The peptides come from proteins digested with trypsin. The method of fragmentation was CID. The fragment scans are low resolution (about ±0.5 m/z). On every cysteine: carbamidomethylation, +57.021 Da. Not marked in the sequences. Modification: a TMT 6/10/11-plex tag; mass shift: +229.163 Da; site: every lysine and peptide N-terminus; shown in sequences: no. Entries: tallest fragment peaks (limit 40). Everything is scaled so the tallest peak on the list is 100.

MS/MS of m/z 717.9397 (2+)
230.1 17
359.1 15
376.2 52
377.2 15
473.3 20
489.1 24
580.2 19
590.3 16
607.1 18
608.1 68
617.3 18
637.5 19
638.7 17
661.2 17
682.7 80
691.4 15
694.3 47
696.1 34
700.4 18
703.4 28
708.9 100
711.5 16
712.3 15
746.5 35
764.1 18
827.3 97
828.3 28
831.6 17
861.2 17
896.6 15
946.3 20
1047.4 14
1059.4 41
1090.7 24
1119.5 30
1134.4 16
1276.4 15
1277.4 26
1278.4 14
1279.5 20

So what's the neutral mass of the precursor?
Evaluating 2 × (m/z − 1.00728) gives 1433.865 Da.

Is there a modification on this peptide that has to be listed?
No modification to report.

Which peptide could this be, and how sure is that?
ASGYPLQLK, confident, 99%

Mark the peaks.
{"359.1": "y1-NH3", "376.2": "y1", "377.2": "y1 13C", "489.1": "y2", "580.2": "a4", "608.1": "b4", "617.3": "y3", "708.9": "precursor-H2O^2+", "827.3": "y5", "828.3": "y5 13C", "946.3": "b7", "1047.4": "y7", "1059.4": "b8", "1134.4": "y8"}

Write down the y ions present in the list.
y1, y2, y3, y5, y7 and y8.

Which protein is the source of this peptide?
SURP and G-patch domain-containing protein 2 (Sugp2, Q8CH09), residues 527 to 535.

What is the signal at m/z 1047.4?
The peak at m/z 1047.4 is y7: the last 7 residues (GYPLQLK), charge 1+.

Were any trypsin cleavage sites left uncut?
Zero missed sites.